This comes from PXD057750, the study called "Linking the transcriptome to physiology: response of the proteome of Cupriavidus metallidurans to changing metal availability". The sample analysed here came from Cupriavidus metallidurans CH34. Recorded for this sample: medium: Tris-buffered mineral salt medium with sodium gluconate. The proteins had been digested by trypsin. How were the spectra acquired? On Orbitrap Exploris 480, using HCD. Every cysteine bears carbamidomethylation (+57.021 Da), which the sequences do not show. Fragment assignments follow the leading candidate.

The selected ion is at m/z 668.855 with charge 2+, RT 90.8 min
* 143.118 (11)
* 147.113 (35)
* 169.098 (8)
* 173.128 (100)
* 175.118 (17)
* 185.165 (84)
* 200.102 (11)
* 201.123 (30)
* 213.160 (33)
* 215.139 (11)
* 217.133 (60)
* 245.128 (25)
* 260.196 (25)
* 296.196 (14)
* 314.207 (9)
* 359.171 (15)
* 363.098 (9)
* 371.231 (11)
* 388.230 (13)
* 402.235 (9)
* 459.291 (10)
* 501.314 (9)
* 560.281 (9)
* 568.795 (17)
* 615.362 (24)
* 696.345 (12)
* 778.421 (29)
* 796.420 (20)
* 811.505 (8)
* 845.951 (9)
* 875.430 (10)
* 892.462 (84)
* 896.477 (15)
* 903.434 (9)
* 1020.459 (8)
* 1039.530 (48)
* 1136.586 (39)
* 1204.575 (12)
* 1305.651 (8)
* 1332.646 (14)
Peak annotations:
* 175.118 = y1
* 388.230 = y4
* 501.314 = y5
* 615.362 = y6
* 778.421 = y7
* 892.462 = y8
* 1039.530 = y9
* 1136.586 = y10
* 568.795 = y10^2
* 201.123 = b2
* 875.430 = y8-17
* 560.281 = y10-17^2
* 173.128 = a2
* 217.133 = PF-28 internal
* 245.128 = PF internal
* 359.171 = PFN internal
First choice: SIPFNYNLGGVR
Estimated confidence: 0.99
Other possibilities: none in contention
Modifications: none; Molecular formula: C61H93N17O17; Monoisotopic mass: 1335.6935 Da; Share of listed intensity explained: 57%; Source protein: Glutamate and aspartate transporter subunit periplasmic-binding component of ABC superfamily (gltI, Q1LRE1); Location: 47-58; Precursor neutral mass: 1335.695 Da; Order not fixed by the main ion series: S1-I2, G9-V11